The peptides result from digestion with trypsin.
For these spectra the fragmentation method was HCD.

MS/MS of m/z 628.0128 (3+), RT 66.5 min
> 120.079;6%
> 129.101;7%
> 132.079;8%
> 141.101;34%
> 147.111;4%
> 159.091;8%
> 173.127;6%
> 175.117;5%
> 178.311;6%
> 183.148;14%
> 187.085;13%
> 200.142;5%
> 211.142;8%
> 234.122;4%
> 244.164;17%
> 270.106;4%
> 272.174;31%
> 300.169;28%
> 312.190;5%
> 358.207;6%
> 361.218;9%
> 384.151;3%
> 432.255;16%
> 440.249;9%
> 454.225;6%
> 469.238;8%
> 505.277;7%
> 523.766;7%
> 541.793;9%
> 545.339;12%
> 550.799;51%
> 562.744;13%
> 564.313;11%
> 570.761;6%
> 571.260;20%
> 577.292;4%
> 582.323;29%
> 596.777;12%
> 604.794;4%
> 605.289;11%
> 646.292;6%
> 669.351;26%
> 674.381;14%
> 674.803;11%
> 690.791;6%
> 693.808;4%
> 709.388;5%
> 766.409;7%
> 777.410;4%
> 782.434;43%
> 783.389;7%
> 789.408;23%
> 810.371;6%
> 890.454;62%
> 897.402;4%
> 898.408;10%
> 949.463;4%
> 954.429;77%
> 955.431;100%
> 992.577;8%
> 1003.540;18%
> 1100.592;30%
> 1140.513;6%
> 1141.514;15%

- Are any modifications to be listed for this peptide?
  None to report.

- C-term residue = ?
  R (arginine).

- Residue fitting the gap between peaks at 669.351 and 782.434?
  The spacing of 113.083 matches leucine or isoleucine (L/I), whose residue mass is 113.084.

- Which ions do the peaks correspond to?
  175.12 is y1 | 361.22 is y3 | 432.26 is y4 | 545.34 is y5 | 674.38 is y6 | 789.41 is y7 | 890.45 is y8 | 1003.54 is y9 | 1100.59 is y10 | 550.80 is y10++ | 777.41 is y15++ | 669.35 is b7 | 782.43 is b8 | 440.25 is b9++ | 992.58 is b10 | 541.79 is y10-H2O++ | 312.19 is b3-NH3 | 173.13 is a2 | 270.11 is internal PDG | 454.23 is internal PDGAL

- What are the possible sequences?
  TVKPDGALPITDELASVR (99%)
Looks chimeric with: LWGDNYFNPK [z=2] - 147.11 is y1 | 244.16 is y2 | 300.17 is b2 | 358.21 is y3 | 505.28 is y4 | 897.40 is y7 | 954.43 is y8 | 1140.51 is y9